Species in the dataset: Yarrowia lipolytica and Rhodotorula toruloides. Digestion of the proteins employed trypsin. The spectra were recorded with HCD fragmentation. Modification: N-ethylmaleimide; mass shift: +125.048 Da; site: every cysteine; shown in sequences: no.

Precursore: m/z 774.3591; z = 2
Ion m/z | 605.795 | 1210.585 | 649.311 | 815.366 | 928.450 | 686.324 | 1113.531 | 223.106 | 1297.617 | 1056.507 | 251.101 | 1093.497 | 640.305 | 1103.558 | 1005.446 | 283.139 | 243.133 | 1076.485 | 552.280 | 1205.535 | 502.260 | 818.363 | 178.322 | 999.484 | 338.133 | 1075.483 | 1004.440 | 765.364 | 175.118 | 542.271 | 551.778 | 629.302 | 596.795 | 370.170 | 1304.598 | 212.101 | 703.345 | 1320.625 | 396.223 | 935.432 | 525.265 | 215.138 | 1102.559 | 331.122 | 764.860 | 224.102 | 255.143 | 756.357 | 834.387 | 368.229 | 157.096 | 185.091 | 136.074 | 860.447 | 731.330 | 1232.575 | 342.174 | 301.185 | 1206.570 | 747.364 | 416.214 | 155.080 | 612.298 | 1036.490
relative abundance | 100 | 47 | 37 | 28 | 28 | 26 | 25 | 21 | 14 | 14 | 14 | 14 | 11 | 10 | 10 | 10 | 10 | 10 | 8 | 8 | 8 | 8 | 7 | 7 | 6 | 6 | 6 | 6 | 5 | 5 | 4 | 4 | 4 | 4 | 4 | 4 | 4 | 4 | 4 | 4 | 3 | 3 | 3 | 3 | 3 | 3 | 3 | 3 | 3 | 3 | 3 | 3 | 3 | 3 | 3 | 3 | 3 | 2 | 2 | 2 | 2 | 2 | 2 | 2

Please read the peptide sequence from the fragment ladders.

A neutral mass of 1546.704 Da follows from the precursor at m/z 774.3591 with charge 2+.

y ions in order from the C-terminus, measured from water plus a proton (19.018):
y1 175.118: +156.100 = R
y(n) 542.271: +367.153 = a gap, not read here
y(n) 629.302: +87.031 = S
y(n) 686.324: +57.022 = G
y(n) 815.366: +129.042 = E
y(n) 928.450: +113.084 = L/I
y(n) 999.484: +71.034 = A
y(n) 1056.507: +57.023 = G
y(n) 1113.531: +57.024 = G
y(n) 1210.585: +97.054 = P
y(n) 1297.617: +87.032 = S
The whole peptide (MH+) lies 250.09 above the last y ion, matching a gap, perhaps S + Y

b series, N-terminal end first, starting from the mass of a proton (1.007):
b2 251.101: +250.094 = a gap, perhaps S + Y
b3 338.133: +87.032 = S

Partial sequence: {250.094}SPGGALEGS{367.153}R. L = Leu or Ile.

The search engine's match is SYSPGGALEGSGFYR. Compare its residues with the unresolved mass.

250.094 = SY (calculated 250.095)
367.153 = GFY (calculated 367.153)
The peptide's calculated mass is 1546.705 Da.

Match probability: 99%
Marked peaks: {"Y immonium": 136.074, "internal PG": 155.080, "internal SP-CO": 157.096, "y1": 175.118, "internal SP": 185.091, "internal PGG": 212.101, "internal LE-CO": 215.138, "a2": 223.106, "internal LE": 243.133, "b2": 251.101, "internal PGGA": 283.139, "internal EGSG": 331.122, "b3": 338.133, "internal PGGAL": 396.223, "internal PGGALE": 525.265, "y4": 542.271, "y12-H2O++": 596.795, "y12++": 605.795, "y5": 629.302, "y13-H2O++": 640.305, "y13++": 649.311, "y6": 686.324, "y7": 815.366, "y8": 928.450, "y9": 999.484, "y10": 1056.507, "y11": 1113.531, "y12": 1210.585, "y13": 1297.617}